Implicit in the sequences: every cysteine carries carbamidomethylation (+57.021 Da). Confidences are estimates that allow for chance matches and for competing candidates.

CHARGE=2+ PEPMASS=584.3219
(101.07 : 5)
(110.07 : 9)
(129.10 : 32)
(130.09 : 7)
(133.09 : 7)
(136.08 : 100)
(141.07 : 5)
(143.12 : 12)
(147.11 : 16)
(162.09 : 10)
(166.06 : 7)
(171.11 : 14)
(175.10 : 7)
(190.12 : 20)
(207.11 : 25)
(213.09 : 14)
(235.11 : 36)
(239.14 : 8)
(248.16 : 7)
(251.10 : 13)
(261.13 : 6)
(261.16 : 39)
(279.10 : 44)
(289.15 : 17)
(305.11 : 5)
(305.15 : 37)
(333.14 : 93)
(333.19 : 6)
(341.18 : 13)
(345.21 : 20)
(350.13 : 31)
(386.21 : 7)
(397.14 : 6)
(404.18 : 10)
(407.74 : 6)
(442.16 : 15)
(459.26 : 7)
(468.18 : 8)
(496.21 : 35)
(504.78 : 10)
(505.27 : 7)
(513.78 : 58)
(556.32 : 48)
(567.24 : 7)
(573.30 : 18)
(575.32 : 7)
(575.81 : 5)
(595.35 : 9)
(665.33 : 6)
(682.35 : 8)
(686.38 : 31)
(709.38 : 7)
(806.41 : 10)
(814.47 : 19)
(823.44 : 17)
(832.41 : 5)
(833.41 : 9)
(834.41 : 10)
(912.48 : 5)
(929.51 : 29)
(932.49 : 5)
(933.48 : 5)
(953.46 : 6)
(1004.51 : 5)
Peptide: (fo)-LPDKINNPTK [75%]
Interpreted peaks:
y(1)-18	129.10
y(1)-17	130.09
y(1)	147.11
b(2)	239.14
y(2)	248.16
internal PDK	341.18
y(3)	345.21
y(7)^2	407.74
y(4)	459.26
y(9)-18^2	504.78
y(9)-17^2	505.27
y(9)^2	513.78
y(5)	573.30
p-18^2	575.32
p-17^2	575.81
b(5)	595.35
internal PDKINN	682.35
y(6)	686.38
b(6)	709.38
b(7)-17	806.41
y(7)	814.47
b(7)	823.44
y(8)-17	912.48
y(8)	929.51
b(9)-17	1004.51

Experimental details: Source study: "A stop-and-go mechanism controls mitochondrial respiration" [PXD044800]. Biological source: Saccharomyces cerevisiae. Recorded for this sample: material: mitochondria. The proteins underwent trypsin digestion. The spectra were recorded on Orbitrap Exploris 480.